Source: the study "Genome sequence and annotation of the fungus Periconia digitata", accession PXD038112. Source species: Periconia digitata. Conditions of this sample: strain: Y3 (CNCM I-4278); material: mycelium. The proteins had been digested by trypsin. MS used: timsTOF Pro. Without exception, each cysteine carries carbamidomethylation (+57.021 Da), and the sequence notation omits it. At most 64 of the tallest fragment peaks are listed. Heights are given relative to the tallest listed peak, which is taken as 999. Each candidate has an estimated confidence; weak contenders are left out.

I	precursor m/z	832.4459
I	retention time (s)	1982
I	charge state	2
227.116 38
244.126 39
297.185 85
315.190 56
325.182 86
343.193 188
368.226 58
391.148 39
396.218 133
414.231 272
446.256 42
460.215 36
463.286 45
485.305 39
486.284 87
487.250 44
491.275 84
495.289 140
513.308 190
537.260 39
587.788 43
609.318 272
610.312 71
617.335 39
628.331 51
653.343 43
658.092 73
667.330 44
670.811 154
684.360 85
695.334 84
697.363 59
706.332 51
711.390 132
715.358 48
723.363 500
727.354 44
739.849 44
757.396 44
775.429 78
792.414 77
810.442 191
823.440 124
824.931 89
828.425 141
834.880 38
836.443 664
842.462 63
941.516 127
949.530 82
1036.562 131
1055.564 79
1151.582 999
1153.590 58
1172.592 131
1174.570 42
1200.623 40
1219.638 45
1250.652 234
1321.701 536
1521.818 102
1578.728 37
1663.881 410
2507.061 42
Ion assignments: y4 at 446.256, y5 +Y at 609.318, y6 +N at 723.363, y7 +I at 836.443, y8 +L at 949.530, y9 +S at 1036.562, y10 +D at 1151.582, y11 +V at 1250.652, y12 +A at 1321.701, y14 +TV at 1521.818, b3 +AAT at 244.126, b4 +V at 343.193, b5 +A at 414.231, b6 +V at 513.308, b7 +D at 628.331, b8 +S at 715.358, b9 +L at 828.425, b10 +I at 941.516, b11 +N at 1055.564, y6-NH3 at 706.332, b4-H2O at 325.182, b5-H2O at 396.218, b6-H2O at 495.289, b7-H2O at 610.312, b9-H2O at 810.442, b12-H2O at 1200.623, a6 at 485.305, prec-H2O 2+ at 823.440, prec at 1663.881
Ranked matches:
- AATVAVDSLINYEAVK, probability 99%
PTMs: none
Precursor mass error: -3.4 ppm
Cleavages seen: 11 of 15
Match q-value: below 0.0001
Protein match: Iron-sulfur clusters transporter ATM1, mitochondrial (PDIGIT_LOCUS8087, A0A9W4UHW8)
Protein's organism: Periconia digitata
Order not shown by the fragments: E13-K16